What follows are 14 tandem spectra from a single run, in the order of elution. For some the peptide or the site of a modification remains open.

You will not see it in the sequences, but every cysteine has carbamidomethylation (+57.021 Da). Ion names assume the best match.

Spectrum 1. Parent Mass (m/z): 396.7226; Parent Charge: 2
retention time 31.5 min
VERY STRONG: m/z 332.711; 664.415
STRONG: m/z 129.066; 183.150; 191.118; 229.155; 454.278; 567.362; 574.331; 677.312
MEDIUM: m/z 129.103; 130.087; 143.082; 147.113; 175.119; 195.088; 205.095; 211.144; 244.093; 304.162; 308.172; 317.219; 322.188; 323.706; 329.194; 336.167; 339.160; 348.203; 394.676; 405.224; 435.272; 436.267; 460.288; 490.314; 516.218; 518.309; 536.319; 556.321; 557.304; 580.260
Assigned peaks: 175.12 is y1 | 191.12 is a2 | 460.29 is y4 | 556.32 is y5-H2O | 557.30 is y5-NH3 | 574.33 is y5
Best candidate: AFNTIAR (low, 40%); alternatively AFNTLAR (low, 40%); alternatively something unlisted (very low, 20%)
Measured neutral mass: 791.431 Da

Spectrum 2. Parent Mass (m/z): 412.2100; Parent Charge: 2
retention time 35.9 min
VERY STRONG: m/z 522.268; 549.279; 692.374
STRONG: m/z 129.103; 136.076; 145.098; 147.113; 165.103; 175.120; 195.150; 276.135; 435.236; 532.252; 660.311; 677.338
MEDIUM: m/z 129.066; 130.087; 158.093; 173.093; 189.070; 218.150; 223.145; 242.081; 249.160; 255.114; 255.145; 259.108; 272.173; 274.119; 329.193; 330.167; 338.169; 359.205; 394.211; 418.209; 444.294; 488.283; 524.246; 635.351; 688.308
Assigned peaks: 136.08 is Y immonium | 158.09 is y1-NH3 | 175.12 is y1 | 189.07 is b2 | 255.15 is y2-NH3 | 272.17 is y2 | 359.21 is y3 | 522.27 is y4 | 635.35 is y5 | 692.37 is y6
Best candidate: MGIYSPR (high, 98%)
Matched intensity: 32% | Measured neutral mass: 822.405 Da

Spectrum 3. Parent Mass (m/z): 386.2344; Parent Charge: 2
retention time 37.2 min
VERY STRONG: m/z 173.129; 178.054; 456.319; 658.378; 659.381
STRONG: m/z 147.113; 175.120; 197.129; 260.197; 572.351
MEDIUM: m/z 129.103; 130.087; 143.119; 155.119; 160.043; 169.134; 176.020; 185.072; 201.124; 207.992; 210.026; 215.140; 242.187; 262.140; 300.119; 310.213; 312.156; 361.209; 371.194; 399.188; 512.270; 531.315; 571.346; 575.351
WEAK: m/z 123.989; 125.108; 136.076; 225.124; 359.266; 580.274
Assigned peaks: 129.10 is y1-H2O | 130.09 is y1-NH3 | 147.11 is y1 | 173.13 is a2 | 201.12 is b2 | 242.19 is y2-H2O | 260.20 is y2 | 312.16 is internal VPD | 399.19 is internal SVPD | 512.27 is b5 | 571.35 is y5 | 658.38 is y6
Best candidate: LSVPDLK (low, 50%); alternatively something unlisted (low, 50%)
Measured neutral mass: 770.454 Da

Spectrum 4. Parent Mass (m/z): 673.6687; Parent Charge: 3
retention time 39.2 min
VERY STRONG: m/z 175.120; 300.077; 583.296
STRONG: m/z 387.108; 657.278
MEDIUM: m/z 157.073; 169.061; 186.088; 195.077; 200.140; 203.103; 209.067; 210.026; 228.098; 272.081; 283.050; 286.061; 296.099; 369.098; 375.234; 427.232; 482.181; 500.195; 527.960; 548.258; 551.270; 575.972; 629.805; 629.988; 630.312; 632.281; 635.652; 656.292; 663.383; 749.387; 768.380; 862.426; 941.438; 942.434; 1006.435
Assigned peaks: none made
Best candidate: unassigned
Measured neutral mass: 2017.984 Da

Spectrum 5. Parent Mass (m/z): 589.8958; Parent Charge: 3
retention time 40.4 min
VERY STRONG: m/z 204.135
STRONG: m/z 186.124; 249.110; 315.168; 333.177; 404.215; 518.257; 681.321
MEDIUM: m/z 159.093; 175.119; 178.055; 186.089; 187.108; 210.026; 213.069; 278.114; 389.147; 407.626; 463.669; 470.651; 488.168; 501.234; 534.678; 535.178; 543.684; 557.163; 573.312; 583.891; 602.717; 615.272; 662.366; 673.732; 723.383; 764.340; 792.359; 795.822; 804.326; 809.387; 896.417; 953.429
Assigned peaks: none made
Best candidate: not identified
Measured neutral mass: 1766.666 Da

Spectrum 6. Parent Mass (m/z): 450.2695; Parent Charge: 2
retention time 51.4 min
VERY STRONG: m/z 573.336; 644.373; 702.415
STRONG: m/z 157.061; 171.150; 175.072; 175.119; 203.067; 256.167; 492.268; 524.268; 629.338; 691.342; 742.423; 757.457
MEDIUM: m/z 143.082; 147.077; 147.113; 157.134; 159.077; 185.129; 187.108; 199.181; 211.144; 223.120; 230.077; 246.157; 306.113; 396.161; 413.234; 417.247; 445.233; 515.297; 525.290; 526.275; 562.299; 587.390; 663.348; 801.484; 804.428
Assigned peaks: 143.08 is b2 | 175.12 is y1 | 256.17 is b3 | 417.25 is y3 | 573.34 is y5 | 644.37 is y6 | 757.46 is y7
Best candidate: AALAGVLER (medium, 80%); alternatively something unlisted (very low, 20%)
Measured neutral mass: 898.524 Da

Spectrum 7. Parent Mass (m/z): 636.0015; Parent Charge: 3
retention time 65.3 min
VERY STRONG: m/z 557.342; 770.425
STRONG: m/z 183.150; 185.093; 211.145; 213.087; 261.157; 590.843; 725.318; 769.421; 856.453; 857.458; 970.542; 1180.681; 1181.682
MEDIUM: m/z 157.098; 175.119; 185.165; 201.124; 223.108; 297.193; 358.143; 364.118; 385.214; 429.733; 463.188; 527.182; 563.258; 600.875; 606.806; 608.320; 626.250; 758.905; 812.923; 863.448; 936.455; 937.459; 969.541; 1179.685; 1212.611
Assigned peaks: none made
Best candidate: unassigned
Measured neutral mass: 1904.983 Da
A peptide near this m/z would explain some peaks: YSEM[Oxidation]VVPILSPDPAKNK/3 at m/z 635.33, with 261.16 is y2 | 527.18 is b4 | 557.34 is y5 | 626.25 is b5 | 725.32 is b6 | 769.42 is y7 | 856.45 is y8 | 969.54 is y9

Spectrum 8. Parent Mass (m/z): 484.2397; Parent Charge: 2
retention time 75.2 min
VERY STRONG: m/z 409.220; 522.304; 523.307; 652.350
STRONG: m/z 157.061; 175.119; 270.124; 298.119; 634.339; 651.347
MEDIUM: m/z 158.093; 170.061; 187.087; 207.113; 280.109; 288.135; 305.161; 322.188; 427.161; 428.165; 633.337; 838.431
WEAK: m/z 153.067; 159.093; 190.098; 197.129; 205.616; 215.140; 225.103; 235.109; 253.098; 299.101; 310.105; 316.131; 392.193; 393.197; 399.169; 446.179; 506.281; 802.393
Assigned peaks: none made
Best candidate: no reliable match
Measured neutral mass: 966.465 Da

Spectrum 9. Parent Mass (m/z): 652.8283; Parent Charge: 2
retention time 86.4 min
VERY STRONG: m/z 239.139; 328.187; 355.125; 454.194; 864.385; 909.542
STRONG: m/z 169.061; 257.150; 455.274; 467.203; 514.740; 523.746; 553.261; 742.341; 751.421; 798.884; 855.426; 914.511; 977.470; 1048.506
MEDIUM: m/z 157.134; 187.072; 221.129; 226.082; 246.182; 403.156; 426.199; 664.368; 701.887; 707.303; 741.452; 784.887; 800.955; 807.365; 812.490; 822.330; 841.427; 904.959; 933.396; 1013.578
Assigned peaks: 914.51 is y8 | 1013.58 is y9
Best candidate: CMVGPDFLIPR (low, 60%); alternatively something unlisted (low, 40%)
Measured neutral mass: 1303.642 Da

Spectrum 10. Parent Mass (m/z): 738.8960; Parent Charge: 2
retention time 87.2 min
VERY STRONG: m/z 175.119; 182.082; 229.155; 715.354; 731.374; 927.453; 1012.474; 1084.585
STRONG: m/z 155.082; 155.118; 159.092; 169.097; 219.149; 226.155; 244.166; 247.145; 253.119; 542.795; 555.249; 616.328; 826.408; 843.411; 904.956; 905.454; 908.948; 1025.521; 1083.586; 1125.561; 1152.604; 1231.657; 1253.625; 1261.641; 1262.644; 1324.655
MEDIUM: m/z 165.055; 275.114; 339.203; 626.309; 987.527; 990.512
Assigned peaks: 175.12 is y1 | 219.15 is a2 | 247.15 is b2 | 1083.59 is y10 | 1231.66 is b11
Best candidate: VFFPDNVELAVAR (low, 60%); alternatively something unlisted (low, 40%)
Measured neutral mass: 1475.777 Da

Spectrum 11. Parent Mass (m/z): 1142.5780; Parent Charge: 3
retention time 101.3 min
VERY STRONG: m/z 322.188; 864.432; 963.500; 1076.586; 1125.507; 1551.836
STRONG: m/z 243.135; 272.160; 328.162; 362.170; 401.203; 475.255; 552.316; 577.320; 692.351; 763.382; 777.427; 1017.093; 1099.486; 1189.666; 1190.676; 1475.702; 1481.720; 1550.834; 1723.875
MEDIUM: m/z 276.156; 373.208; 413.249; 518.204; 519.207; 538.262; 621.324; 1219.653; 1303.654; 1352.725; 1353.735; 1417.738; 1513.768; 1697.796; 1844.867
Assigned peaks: none made
Best candidate: unidentified
Measured neutral mass: 3424.712 Da

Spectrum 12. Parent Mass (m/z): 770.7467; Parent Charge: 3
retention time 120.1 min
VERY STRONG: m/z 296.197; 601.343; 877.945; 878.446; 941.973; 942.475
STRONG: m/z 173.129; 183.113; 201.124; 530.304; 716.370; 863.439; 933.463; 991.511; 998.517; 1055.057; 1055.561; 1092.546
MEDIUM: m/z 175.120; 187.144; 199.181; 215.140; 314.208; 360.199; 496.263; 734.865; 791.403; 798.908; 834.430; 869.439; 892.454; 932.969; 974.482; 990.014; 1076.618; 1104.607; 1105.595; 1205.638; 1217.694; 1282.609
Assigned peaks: none made
Best candidate: no confident match
Measured neutral mass: 2309.218 Da

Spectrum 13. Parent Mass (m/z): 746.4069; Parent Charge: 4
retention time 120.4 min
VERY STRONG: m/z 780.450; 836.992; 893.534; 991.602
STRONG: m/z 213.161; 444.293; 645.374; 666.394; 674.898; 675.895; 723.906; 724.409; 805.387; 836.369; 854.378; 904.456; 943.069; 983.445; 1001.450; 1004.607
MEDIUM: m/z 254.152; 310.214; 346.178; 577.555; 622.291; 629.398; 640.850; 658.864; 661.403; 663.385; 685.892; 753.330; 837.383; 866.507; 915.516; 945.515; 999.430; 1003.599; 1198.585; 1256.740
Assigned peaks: none made
Best candidate: unidentified
Measured neutral mass: 2981.598 Da

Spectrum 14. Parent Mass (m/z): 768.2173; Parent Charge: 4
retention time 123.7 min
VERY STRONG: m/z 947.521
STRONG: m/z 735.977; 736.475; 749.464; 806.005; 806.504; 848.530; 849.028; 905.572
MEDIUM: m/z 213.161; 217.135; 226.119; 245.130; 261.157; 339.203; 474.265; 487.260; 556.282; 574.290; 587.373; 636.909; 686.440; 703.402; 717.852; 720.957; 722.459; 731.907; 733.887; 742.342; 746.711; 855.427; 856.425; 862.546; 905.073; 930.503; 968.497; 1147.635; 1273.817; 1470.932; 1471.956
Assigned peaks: none made
Best candidate: no reliable match
Measured neutral mass: 3068.840 Da

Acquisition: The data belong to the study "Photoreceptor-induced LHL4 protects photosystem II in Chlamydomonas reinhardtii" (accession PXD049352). The sample comes from Chlamydomonas reinhardtii. The study examines how the LHC-like protein LHL4, induced by UV-B and blue light photoreceptor signalling in Chlamydomonas reinhardtii, protects photosystem II under light stress. Crosslinking mass spectrometry was applied to LHL4-containing blue native gel bands from thylakoids to map its interaction with monomeric photosystem II core complexes. Digestion protease: trypsin. Run on Orbitrap Exploris 480.